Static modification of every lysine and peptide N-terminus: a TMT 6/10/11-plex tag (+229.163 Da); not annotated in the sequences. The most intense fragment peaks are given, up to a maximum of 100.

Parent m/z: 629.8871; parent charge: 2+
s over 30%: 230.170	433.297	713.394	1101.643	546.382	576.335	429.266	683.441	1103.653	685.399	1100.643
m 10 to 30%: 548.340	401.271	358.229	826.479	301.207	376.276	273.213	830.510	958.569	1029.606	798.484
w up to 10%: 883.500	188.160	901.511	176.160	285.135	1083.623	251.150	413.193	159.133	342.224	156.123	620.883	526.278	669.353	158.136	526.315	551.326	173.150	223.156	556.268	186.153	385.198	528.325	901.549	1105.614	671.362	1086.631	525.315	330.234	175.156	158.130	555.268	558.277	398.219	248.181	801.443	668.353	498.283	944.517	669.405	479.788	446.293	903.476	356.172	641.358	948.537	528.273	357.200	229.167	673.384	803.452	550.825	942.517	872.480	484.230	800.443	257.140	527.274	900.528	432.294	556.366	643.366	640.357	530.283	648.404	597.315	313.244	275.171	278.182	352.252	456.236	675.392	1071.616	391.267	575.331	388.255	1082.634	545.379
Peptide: AGAFHLGK, probability 99%
Mods: only the fixed ones; Chemical formula: C53[13C]8H97N13[15N]2O13; Intensity explained: 69%; Bonds covered: 7 of 7; Measured neutral mass: 1257.760 Da; Residues the ladder does not order: none
Labelled peaks: 223.156 int HL-CO; 230.170 cleaved tag; 251.150 int HL; 257.140 int FH-CO; 273.213 a1; 285.135 int FH; 301.207 b1; 330.234 a2; 342.224 y4²⁺; 356.172 int AFH; 357.200 b5²⁺; 358.229 b2; 376.276 y1; 398.219 int FHL; 401.271 a3; 413.193 int GAFH; 429.266 b3; 433.297 y2; 479.788 y7²⁺; 546.382 y3; 548.340 a4; 576.335 b4; 620.883 precursor-H2O²⁺; 683.441 y4; 685.399 a5; 713.394 b5; 798.484 a6; 826.479 b6; 830.510 y5; 883.500 b7; 901.549 y6; 958.569 y7

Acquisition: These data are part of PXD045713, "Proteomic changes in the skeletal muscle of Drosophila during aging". The material is from Drosophila melanogaster. Thoraces (50 per sample) homogenised in 8 M urea, LysC/trypsin digestion, TMT 10-plex labelling, pooled, basic pH reverse-phase fractionation, acidic pH C18 nanoLC-MS/MS on Orbitrap Fusion, data-dependent HCD. Sample details: run type: fraction series; strain: w1118; material: thorax (skeletal muscle), male; mixed conditions: age 1 week and 8 weeks; fraction: 8. The enzyme used for digestion was trypsin. Which instrument and fragmentation? Orbitrap Fusion and HCD.